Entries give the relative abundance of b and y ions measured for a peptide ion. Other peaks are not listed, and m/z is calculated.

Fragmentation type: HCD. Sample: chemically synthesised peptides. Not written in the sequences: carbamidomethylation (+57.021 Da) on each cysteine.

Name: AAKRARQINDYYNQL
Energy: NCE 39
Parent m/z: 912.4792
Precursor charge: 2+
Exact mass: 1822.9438
m/z|Abund (%)|annotation
562.818|100|b10 2+
782.903|14|b13 2+
505.304|9|b9 2+
427.278|6|b4
644.349|5|b11 2+
654.416|4|b6
1124.628|4|b10
143.081|3|b2
260.160|3|y2
391.741|3|b7 2+
448.283|3|b8 2+
537.267|3|y4
725.881|3|b12 2+
1009.601|3|b9
1397.681|3|y11
846.932|2|b14 2+
895.558|2|b8
1450.755|2|b12
498.315|1|b5

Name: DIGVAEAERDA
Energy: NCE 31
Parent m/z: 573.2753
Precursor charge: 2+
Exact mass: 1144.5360
m/z|Abund (%)|annotation
761.342|100|y7
917.432|63|y9
286.140|59|b3
229.118|31|b2
690.305|31|y6
561.263|24|y5
385.208|10|b4
860.411|8|y8
490.226|7|y4
361.183|6|y3
456.245|3|b5
381.175|2|y7 2+

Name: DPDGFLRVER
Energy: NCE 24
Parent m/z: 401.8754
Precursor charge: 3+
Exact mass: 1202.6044
m/z|Abund (%)|annotation
496.270|100|y8 2+
438.756|51|y7 2+
544.796|15|y9 2+
336.711|14|y5 2+
213.087|8|b2
410.245|5|y6 2+
280.169|4|y4 2+
175.119|3|y1
328.114|3|b3
403.230|2|y3

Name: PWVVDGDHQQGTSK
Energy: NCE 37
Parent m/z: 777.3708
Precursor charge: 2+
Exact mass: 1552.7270
m/z|Abund (%)|annotation
284.139|100|b2
383.208|20|b3
785.390|20|y7
1171.534|18|y11
1072.465|15|y10
957.438|14|y9
1270.602|11|y12
234.145|9|y2
648.331|8|y6
392.214|6|y4
520.273|6|y5
147.113|3|y1
335.193|2|y3

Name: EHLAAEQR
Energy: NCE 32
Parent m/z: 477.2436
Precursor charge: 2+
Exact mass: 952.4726
m/z|Abund (%)|annotation
687.378|100|y6
574.294|94|y5
267.109|84|b2
503.257|37|y4
412.722|31|y7 2+
303.178|30|y2
380.193|29|b3
175.119|17|y1

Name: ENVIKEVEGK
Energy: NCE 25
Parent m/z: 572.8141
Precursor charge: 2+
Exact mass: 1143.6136
m/z|Abund (%)|annotation
204.134|100|y2
802.467|88|y7
689.383|73|y6
244.093|63|b2
343.161|60|b3
941.494|43|b8
508.293|41|y9 2+
561.288|40|y5
901.535|32|y8
451.271|28|y8 2+
432.245|20|y4
456.245|17|b4
333.177|16|y3
812.451|13|b7
147.113|11|y1
713.383|11|b6
998.515|8|b9
401.737|7|y7 2+
345.195|2|y6 2+
1015.578|2|y9
584.340|1|b5

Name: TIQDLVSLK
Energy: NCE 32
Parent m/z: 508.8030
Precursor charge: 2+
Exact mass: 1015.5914
m/z|Abund (%)|annotation
802.467|100|y7
347.229|46|y3
215.139|38|b2
674.408|32|y6
147.113|27|y1
559.381|20|y5
446.297|15|y4
260.197|14|y2
915.551|4|y8

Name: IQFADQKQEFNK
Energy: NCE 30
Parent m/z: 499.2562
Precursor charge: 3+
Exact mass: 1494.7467
m/z|Abund (%)|annotation
627.809|100|y10 2+
242.150|41|b2
554.275|28|y9 2+
691.839|22|y11 2+
665.325|19|y5
261.156|16|y2
518.757|16|y8 2+
793.420|16|y6
461.243|15|y7 2+
147.113|14|y1
408.224|14|y3
1036.506|14|y8
537.267|12|y4
921.479|8|y7
1107.543|8|y9
389.218|4|b3
575.282|2|b5

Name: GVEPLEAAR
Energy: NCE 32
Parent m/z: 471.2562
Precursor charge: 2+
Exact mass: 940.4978
m/z|Abund (%)|annotation
656.373|100|y6
157.097|50|b2
328.690|44|y6 2+
446.236|38|y4
317.193|31|y3
559.320|26|y5
785.415|17|y7
175.119|10|y1
246.156|8|y2
767.393|7|b8
280.164|4|y5 2+
286.140|4|b3

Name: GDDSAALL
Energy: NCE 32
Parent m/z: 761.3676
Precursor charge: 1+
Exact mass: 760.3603
m/z|Abund (%)|annotation
517.189|100|b6
446.152|46|b5
375.115|30|b4
288.083|27|b3
245.186|26|y2
630.273|19|b7
173.056|18|b2

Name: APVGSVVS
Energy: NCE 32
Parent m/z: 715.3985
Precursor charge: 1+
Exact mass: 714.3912
m/z|Abund (%)|annotation
511.287|100|b6
325.187|60|b4
169.097|54|b2
412.219|52|b5
610.356|46|b7
268.166|34|b3
644.361|22|y7
205.118|16|y2
448.240|6|y5

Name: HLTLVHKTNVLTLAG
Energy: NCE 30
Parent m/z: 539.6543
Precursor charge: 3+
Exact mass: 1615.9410
m/z|Abund (%)|annotation
679.401|100|b12 2+
251.150|80|b2
147.076|74|y2
628.877|39|b11 2+
572.335|29|b10 2+
735.943|29|b13 2+
564.350|27|b5
260.160|15|y3
701.409|13|b6
465.282|11|b4
522.801|10|b9 2+
352.198|8|b3
351.208|5|b6 2+
415.256|5|b7 2+
683.906|3|y13 2+
829.504|3|b7